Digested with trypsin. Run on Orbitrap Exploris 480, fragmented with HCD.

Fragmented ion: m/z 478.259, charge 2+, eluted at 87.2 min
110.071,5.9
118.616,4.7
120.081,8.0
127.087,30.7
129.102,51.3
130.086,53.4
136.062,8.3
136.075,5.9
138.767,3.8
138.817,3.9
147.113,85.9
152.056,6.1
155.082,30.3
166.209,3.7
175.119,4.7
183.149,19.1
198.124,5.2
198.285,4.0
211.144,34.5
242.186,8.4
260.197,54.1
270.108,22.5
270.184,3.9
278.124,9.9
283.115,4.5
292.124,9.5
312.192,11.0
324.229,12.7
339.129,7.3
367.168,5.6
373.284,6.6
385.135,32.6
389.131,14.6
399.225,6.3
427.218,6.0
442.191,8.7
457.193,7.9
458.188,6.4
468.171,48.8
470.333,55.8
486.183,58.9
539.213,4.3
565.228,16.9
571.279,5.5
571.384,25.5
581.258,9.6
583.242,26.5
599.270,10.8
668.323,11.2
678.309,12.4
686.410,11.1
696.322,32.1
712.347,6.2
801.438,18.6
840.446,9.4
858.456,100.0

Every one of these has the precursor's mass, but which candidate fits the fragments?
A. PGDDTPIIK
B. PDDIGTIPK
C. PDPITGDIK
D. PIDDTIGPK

Final answer: A, PGDDTPIIK. Matching b and y ions: 14 for A, 4 for B, 4 for C and 4 for D.

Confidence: 0.99
Labelled peaks: {"y1": 147.113, "y2": 260.197, "y3": 373.284, "y4": 470.333, "y5": 571.384, "y6": 686.410, "y7": 801.438, "y8": 858.456, "b2": 155.082, "b3": 270.108, "b4": 385.135, "b5": 486.183, "b6": 583.242, "b7": 696.322, "y1-H2O": 129.102, "y1-NH3": 130.086, "y2-H2O": 242.186, "y8-H2O": 840.446, "b5-H2O": 468.171, "b6-H2O": 565.228, "b7-H2O": 678.309, "a2": 127.087, "a5": 458.188, "a7": 668.323, "PI-CO internal": 183.149, "PI internal": 211.144, "TPI internal": 312.192, "PII internal": 324.229, "GDDT internal": 389.131, "DTPI internal": 427.218}